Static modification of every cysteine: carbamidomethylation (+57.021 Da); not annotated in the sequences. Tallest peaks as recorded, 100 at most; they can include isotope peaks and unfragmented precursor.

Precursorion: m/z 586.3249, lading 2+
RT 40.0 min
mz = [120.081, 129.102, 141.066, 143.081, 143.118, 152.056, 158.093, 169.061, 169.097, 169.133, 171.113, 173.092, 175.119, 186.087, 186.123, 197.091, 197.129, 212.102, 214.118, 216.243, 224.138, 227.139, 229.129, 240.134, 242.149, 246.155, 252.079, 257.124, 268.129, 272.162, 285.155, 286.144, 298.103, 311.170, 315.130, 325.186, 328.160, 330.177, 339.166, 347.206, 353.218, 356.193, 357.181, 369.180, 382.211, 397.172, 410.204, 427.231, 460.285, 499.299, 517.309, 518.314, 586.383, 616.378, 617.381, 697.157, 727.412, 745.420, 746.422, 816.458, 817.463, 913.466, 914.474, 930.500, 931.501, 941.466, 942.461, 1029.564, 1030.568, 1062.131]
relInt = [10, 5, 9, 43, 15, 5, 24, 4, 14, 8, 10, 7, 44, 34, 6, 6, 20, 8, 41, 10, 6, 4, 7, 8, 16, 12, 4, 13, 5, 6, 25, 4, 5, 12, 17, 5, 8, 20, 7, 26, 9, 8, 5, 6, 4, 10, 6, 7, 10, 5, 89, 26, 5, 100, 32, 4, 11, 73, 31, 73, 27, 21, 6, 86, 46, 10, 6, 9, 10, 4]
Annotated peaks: 175.119 -> y1; 246.155 -> y2; 347.206 -> y3; 460.285 -> y4; 517.309 -> y5; 616.378 -> y6; 745.420 -> y7; 816.458 -> y8; 930.500 -> y9; 1029.564 -> y10; 143.081 -> b2; 242.149 -> b3; 356.193 -> b4; 427.231 -> b5; 158.093 -> y1-NH3; 229.129 -> y2-NH3; 330.177 -> y3-NH3; 499.299 -> y5-H2O; 727.412 -> y7-H2O; 913.466 -> y9-NH3; 224.138 -> b3-H2O; 339.166 -> b4-NH3; 410.204 -> b5-NH3; 143.118 -> internal AV-CO; 171.113 -> internal AV; 173.092 -> internal TA; 186.087 -> internal NA; 186.123 -> internal VN-CO; 214.118 -> internal VN; 272.162 -> internal GIT; 285.155 -> internal AVN; 315.130 -> internal NAE; 518.314 -> y5 isotope; 617.381 -> y6 isotope; 746.422 -> y7 isotope; 817.463 -> y8 isotope; 914.474 -> y9-NH3 isotope; 931.501 -> y9 isotope; 1030.568 -> y10 isotope
Candidate sequences:
1) AAVNAEVGITAR (very strong)
Mods: none
Calculated monoisotopic mass: 1170.6357 Da
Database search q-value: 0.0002
Protein: LysR-family transcriptional regulator (hexA, B4EZD2)
Residues: 227-238
Organism: Proteus mirabilis
Neutral mass: 1170.635 Da
Residues the ladder does not order: none

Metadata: Species in the dataset: Candida albicans and Proteus mirabilis HI4320. The sample: strain: HI4320; medium: KBM cell culture medium; treatment: none (unconditioned medium); time: 5 h. Digest: trypsin. Acquisition was done on Q Exactive HF.